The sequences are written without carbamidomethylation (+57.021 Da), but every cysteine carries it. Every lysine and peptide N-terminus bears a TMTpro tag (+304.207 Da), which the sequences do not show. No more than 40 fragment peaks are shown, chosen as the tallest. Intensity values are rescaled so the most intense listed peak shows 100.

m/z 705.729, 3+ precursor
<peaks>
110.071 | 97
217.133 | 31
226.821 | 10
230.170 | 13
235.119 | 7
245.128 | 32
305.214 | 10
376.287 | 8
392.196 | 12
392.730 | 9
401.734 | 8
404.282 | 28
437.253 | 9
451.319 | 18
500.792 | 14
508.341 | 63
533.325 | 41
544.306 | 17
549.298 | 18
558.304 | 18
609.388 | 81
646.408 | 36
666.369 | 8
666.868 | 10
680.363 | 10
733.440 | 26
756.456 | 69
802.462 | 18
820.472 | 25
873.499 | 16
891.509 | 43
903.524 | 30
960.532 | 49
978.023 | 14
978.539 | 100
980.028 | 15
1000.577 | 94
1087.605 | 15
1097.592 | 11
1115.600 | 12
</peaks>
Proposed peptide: VEISSASHPFFTGK (prob. 0.99)
Modified residues: only the fixed ones | Theoretical neutral mass: 2114.1657 Da | Share of listed intensity explained: 90% | Backbone bonds with an ion: 13 of 13 | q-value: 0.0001 | Source protein: Large ribosomal subunit protein bL31B (rpmE2, Q6MRL0) | Residues: 48-61 | Measured neutral mass: 2114.165 Da
Explained peaks:
<peaks>
110.071 | 97 (imm(H))
217.133 | 31 (int(PF-CO))
226.821 | 10 (n/a)
230.170 | 13 (n/a)
235.119 | 7 (int(HP))
245.128 | 32 (int(PF))
305.214 | 10 (cleaved tag)
376.287 | 8 (a1)
392.196 | 12 (int(PFF))
392.730 | 9 (n/a)
401.734 | 8 (n/a)
404.282 | 28 (b1)
437.253 | 9 (n/a)
451.319 | 18 (y1)
500.792 | 14 (y6++)
508.341 | 63 (y2)
533.325 | 41 (b2)
544.306 | 17 (n/a)
549.298 | 18 (b8-H2O++)
558.304 | 18 (b8++)
609.388 | 81 (y3)
646.408 | 36 (b3)
666.369 | 8 (n/a)
666.868 | 10 (n/a)
680.363 | 10 (b10++)
733.440 | 26 (b4)
756.456 | 69 (y4)
802.462 | 18 (b5-H2O)
820.472 | 25 (b5)
873.499 | 16 (b6-H2O)
891.509 | 43 (b6)
903.524 | 30 (y5)
960.532 | 49 (b7-H2O)
978.023 | 14 (n/a)
978.539 | 100 (b7)
980.028 | 15 (n/a)
1000.577 | 94 (y6)
1087.605 | 15 (a8)
1097.592 | 11 (b8-H2O)
1115.600 | 12 (b8)
</peaks>

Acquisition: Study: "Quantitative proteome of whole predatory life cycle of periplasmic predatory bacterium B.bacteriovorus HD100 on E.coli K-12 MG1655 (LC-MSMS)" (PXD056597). Taxon: Bdellovibrio bacteriovorus HD100. The sample: strain: HD100 and K-12 MG1655; material: cell pellet; genotype: wild type; medium: Ca/HEPES buffer. The protease here was trypsin. Acquired on Orbitrap Fusion Lumos.